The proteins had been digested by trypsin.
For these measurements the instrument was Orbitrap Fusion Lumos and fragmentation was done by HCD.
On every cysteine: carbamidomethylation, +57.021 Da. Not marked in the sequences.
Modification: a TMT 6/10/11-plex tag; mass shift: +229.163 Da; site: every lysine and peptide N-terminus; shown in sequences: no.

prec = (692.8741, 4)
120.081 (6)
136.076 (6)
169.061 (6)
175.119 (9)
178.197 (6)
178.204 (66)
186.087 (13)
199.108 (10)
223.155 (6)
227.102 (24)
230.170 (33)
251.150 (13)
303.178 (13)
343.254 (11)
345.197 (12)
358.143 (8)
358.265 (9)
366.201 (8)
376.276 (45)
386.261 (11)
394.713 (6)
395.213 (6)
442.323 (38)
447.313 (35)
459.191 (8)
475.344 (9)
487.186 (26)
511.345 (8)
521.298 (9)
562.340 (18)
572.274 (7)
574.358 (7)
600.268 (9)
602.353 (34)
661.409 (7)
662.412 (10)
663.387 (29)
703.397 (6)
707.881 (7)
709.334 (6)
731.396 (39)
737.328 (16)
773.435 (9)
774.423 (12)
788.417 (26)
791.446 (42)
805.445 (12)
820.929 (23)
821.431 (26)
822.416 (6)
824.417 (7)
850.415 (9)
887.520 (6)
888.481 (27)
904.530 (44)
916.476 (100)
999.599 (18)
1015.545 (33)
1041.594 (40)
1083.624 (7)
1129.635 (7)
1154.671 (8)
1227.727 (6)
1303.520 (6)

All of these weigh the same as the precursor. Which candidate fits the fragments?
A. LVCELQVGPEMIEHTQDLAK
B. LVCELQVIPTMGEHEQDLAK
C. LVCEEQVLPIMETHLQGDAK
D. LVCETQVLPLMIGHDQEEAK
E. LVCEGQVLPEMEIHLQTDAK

Answer: E
Matches (b and y ions) = 11 for A, 6 for B, 7 for C, 6 for D and 18 for E.

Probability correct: 0.99
Peak annotations: internal GQ 186.09; internal PE-CO 199.11; internal IH-CO 223.16; internal PE 227.10; whole tag 230.17; internal IH 251.15; b1 343.25; internal PEM 358.14; y1-H2O 358.27; y1 376.28; b2 442.32; y2 447.31; internal PEME 487.19; y7^2 521.30; y3 562.34; a3 574.36; internal PEMEI 600.27; b3 602.35; y4 663.39; a4 703.40; y10^2 707.88; b4 731.40; internal PEMEIH 737.33; y5-H2O 773.44; y5-NH3 774.42; b5 788.42; y5 791.45; y12^2 820.93; y12^2+i 821.43; a6 888.48; y6 904.53; b6 916.48; b7 1015.55; y7 1041.59; y8 1154.67